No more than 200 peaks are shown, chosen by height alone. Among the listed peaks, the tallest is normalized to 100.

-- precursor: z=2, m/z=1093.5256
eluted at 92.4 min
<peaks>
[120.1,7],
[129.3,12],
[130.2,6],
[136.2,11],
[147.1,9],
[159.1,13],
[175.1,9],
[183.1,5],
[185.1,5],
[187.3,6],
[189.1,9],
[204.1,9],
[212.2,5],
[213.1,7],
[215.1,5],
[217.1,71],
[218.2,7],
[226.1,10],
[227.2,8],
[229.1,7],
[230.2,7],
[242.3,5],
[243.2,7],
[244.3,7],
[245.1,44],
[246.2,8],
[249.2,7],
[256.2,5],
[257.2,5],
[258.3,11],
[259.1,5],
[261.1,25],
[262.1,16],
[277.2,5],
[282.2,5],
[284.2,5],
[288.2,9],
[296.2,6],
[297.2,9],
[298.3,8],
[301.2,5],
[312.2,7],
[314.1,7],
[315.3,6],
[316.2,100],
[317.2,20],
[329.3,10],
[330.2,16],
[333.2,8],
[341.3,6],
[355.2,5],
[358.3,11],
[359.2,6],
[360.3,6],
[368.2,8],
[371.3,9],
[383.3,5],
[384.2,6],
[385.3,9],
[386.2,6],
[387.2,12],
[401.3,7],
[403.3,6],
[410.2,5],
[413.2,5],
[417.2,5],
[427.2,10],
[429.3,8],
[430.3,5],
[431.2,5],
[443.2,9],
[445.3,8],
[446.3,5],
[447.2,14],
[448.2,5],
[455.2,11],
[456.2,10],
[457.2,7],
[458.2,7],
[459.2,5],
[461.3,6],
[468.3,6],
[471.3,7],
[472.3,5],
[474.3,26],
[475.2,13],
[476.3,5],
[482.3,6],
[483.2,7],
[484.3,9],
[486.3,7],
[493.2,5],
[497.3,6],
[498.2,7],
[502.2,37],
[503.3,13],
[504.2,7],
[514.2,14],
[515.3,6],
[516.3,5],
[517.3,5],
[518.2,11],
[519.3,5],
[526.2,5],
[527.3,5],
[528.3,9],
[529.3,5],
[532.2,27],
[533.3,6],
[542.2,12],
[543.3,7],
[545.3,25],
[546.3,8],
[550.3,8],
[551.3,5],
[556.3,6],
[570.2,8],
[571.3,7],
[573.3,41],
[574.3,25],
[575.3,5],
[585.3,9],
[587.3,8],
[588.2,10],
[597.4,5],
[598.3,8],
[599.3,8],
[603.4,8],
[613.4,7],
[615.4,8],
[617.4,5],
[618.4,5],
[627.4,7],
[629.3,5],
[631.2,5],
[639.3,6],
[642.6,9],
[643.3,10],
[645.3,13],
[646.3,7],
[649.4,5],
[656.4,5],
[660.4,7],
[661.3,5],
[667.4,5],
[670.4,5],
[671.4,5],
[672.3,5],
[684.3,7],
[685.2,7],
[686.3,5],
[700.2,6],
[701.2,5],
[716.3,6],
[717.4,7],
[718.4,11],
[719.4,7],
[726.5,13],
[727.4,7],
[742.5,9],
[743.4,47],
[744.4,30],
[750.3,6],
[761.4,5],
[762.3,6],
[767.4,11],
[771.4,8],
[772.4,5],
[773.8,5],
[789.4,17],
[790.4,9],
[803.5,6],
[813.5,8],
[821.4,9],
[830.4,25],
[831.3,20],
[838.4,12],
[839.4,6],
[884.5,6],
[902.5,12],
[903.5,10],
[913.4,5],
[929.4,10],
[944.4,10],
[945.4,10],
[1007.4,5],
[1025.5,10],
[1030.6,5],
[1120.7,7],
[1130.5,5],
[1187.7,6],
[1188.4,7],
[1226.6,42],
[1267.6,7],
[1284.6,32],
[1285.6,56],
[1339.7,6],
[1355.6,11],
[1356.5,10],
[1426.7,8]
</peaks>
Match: SEIPFAWAPGWNSPQAWNK
How sure: high, 99%
Modifications: none; Intensity explained: 22%; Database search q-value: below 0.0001; Residues whose order the peaks leave open: S1-E2, P9-G10
Explained peaks:
- 120.1: Imm-F
- 147.1: y1
- 159.1: Imm-W
- 189.1: a2
- 217.1: b2
- 261.1: y2
- 312.2: b3-H2O
- 330.2: b3
- 427.2: b4
- 447.2: y3
- 448.2: y3 13C
- 518.2: y4
- 556.3: b5-H2O
- 574.3: b5
- 575.3: b5 13C
- 617.4: a6
- 627.4: b6-H2O
- 629.3: y5-NH3
- 645.3: b6
- 646.3: y5
- 743.4: y6
- 803.5: a7
- 830.4: y7
- 884.5: b8-H2O
- 902.5: b8
- 944.4: y8
- 1130.5: y9
- 1267.6: y11-NH3
- 1284.6: y11
- 1339.7: b12-NH3
- 1355.6: y12
- 1356.5: y12 13C
- 1426.7: b13-NH3

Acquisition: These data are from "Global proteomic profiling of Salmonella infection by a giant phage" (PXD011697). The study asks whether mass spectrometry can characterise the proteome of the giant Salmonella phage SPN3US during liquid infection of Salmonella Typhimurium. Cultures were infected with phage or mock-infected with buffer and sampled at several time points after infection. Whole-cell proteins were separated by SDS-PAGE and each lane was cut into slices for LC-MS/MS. Experimental condition: organism: Salmonella enterica serovar Typhimurium; material: cells; medium: M9CA medium with glucose. Cleavage enzyme: trypsin. Measured on Orbitrap Fusion Lumos. Expect fragment mass errors of up to 0.5 m/z.